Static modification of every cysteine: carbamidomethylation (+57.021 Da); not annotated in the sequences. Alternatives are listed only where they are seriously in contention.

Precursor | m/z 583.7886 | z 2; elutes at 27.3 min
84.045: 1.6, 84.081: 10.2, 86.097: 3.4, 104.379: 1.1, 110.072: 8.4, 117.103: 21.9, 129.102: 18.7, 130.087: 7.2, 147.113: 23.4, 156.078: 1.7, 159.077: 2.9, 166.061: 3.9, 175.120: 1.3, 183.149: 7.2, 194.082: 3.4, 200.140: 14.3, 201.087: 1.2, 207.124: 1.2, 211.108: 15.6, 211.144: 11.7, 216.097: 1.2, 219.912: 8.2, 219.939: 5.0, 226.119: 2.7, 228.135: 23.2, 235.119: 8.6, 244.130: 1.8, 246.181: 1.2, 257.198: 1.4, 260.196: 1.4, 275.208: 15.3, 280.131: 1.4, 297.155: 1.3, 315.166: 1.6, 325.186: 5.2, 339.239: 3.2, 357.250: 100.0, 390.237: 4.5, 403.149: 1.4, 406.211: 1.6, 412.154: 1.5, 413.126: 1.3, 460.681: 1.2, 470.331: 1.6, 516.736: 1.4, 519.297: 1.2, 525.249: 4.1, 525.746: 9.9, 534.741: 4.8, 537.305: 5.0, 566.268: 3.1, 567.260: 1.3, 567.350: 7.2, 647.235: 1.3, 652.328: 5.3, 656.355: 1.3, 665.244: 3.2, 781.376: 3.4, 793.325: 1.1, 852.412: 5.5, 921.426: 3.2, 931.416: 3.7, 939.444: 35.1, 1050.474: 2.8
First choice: VQSAEDFDKK [99%]
Modified residues: none; Theoretical neutral mass: 1165.5615 Da; Explained intensity: 47%; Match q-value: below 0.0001; From protein: GEO01508p1 (Dmel\CG8993, Q9W022); Location: 37-46; Species: Drosophila melanogaster; Measured neutral mass: 1165.563 Da; Order taken from the database: V1-Q2
Peak annotations: 84.045 [imm. E-H2O]; 84.081 [imm. K-NH3]; 129.102 [y1-H2O]; 130.087 [y1-NH3]; 147.113 [y1]; 200.140 [a2]; 211.108 [b2-NH3]; 228.135 [b2]; 257.198 [y2-H2O]; 275.208 [y2]; 297.155 [b3-H2O]; 315.166 [b3]; 390.237 [y3]; 403.149 [SAED internal]; 519.297 [y4-H2O]; 525.249 [y9-H2O++]; 525.746 [y9-NH3++]; 537.305 [y4]; 652.328 [y5]; 781.376 [y6]; 852.412 [y7]; 921.426 [y8-H2O]; 939.444 [y8]; 1050.474 [y9-NH3]

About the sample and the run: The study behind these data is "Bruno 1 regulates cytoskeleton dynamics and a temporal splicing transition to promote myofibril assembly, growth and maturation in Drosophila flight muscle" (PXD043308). The sample analysed here came from Drosophila melanogaster. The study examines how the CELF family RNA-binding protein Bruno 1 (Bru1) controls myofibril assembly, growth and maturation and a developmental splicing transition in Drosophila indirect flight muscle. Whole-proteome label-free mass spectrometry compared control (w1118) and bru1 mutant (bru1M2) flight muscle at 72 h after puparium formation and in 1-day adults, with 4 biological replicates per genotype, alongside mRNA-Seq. Sample conditions: material: flight muscle. The digest was prepared with trypsin. Instrument and fragmentation method: Q Exactive HF, HCD.